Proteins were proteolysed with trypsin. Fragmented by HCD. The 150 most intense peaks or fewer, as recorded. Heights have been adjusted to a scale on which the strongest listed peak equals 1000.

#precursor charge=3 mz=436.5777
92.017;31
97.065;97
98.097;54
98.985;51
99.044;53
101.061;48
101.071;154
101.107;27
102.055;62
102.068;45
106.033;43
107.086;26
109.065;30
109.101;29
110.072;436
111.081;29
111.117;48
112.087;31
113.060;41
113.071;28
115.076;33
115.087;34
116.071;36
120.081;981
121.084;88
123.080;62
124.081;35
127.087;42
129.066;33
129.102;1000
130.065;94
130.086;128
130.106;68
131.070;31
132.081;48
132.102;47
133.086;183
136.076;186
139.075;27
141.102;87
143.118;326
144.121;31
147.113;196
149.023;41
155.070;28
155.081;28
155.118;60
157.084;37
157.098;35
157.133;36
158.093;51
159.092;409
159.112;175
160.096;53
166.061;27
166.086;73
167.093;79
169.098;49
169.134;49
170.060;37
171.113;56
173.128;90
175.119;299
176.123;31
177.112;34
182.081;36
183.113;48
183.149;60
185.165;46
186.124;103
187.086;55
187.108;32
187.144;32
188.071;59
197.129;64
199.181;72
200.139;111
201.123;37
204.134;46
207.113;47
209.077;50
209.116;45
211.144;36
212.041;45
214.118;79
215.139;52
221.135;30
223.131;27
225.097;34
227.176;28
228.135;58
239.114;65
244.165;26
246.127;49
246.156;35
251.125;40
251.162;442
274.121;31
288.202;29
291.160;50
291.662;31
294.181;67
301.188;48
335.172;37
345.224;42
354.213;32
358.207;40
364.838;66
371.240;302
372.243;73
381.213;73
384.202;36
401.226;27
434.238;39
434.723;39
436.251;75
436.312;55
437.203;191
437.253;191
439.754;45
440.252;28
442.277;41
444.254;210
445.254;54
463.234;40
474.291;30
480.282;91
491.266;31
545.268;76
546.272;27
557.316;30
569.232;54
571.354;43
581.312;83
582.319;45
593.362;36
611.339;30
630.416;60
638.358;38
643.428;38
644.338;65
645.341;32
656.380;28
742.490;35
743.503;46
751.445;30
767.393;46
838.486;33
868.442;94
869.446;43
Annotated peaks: {"110.07": "imm(H)", "112.09": "imm(R-NH3)", "129.10": "a1", "130.11": "a1 iso1", "157.10": "b1", "158.09": "y1-NH3", "159.09": "imm(W)", "160.10": "imm(W) iso1", "175.12": "y1", "176.12": "y1 iso1", "186.12": "a2", "214.12": "b2", "246.16": "y2", "291.16": "y5²⁺", "291.66": "y5²⁺ iso1", "384.20": "y6²⁺", "434.72": "y7²⁺", "444.25": "y4", "445.25": "y4 iso1", "491.27": "y8²⁺", "581.31": "y5", "582.32": "y5 iso1", "767.39": "y6", "868.44": "y7", "869.45": "y7 iso1"}
Peptide: (cam)-VGIITWHPTAR
Reliability: leaning, 65%